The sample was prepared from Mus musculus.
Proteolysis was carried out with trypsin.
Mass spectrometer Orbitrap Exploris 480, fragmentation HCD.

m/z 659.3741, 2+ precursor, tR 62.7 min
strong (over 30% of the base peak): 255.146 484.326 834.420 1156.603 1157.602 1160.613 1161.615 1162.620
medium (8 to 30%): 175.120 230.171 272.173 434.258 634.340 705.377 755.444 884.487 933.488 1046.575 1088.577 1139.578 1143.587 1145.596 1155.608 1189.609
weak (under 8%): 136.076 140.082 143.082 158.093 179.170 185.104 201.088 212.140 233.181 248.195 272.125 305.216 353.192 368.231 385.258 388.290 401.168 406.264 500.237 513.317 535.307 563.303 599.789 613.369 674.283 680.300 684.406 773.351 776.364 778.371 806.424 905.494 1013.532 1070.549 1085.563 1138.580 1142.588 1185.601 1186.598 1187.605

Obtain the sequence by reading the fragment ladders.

Charge 2+ and m/z 659.3741 put the neutral mass of the precursor at 1316.734 Da.

Reading the y ions from the C-terminus, with water plus a proton (19.018) as the start:
y1 175.120: +156.102 = R
y2 272.173: +97.053 = P
y3 385.258: +113.085 = L/I
y4 484.326: +99.068 = V
y5 613.369: +129.043 = E
y6 684.406: +71.037 = A
y7 755.444: +71.038 = A
y8 884.487: +129.043 = E
Beyond the last y ion, up to the whole peptide (MH+): 433.25 = E with the terminal +304.21

Starting from a proton (1.007), the b series reads from the N-terminus:
b1 434.258: +433.251 = E with the terminal +304.21
b2 563.303: +129.045 = E
b3 634.340: +71.037 = A
b4 705.377: +71.037 = A
b5 834.420: +129.043 = E
b6 933.488: +99.068 = V
b7 1046.575: +113.087 = L/I
From the last b ion up to MH+ less water: 253.16 = a gap that may be P + R (this step gives no order)

matched_peptide = [+304.2071]-EEAAEVLPR; calculated_mass = 1316.726 Da. Note that the steps do not separate L from I.

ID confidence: 99%
Peak labels: 158.093 y1-NH3, 175.120 y1, 255.146 y2-NH3, 272.125 int EAA, 272.173 y2, 305.216 intact tag, 368.231 y3-NH3, 385.258 y3, 401.168 int EAAE, 406.264 a1, 434.258 b1, 484.326 y4, 535.307 a2, 563.303 b2, 613.369 y5, 634.340 b3, 684.406 y6, 705.377 b4, 755.444 y7, 806.424 a5, 834.420 b5, 884.487 y8, 905.494 a6, 933.488 b6, 1046.575 b7